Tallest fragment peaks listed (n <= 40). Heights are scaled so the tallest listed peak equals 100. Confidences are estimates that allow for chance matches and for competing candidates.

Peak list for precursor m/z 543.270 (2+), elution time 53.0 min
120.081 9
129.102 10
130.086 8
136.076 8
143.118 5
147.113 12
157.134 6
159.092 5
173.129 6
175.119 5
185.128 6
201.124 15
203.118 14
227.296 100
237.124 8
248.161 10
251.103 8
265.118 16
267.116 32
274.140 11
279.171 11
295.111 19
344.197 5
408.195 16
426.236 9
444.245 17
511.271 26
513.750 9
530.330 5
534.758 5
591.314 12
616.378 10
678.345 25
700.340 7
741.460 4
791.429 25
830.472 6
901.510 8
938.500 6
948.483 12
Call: M[+15.9949]FIAAPYEK (confidence 0.99)
Modifications: oxidation on M1; Monoisotopic mass: 1084.5263 Da; Intensity explained: 39%; Bond coverage: 4 of 8; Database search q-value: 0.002; From protein: Plasminogen activator inhibitor 1 (SERPINE1, P05121); Protein positions: 258-266; Cleavage: one end was not made by the enzyme; Order not fixed by the main ion series: A4-E8
Fragment matches: 147.113 y1 +K, 678.345 y6, 791.429 y7 +I, 938.500 y8 +F, 295.111 b2 +M[+15.9949]F, 408.195 b3 +I, 129.102 y1-H2O, 130.086 y1-NH3, 344.197 b3-CH4SO, 267.116 a2, 511.271 p-CH4SO++, 534.758 p-NH3++, 120.081 Imm-F, 136.076 Imm-Y

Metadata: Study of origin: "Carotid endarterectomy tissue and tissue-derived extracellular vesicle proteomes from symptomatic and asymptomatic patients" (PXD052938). Sample source (organism): Homo sapiens. Tissue was pulverised and extracted in RIPA buffer. EVs were isolated by collagenase digestion, size exclusion chromatography and density gradient ultracentrifugation. Digestion used the PreOmics iST kit (Lys-C/trypsin). Label-free LC-MS/MS was run on an Orbitrap Exploris 480. Peptides were generated by digestion with trypsin. Fragmentation by HCD; spectra measured on Orbitrap Exploris 480.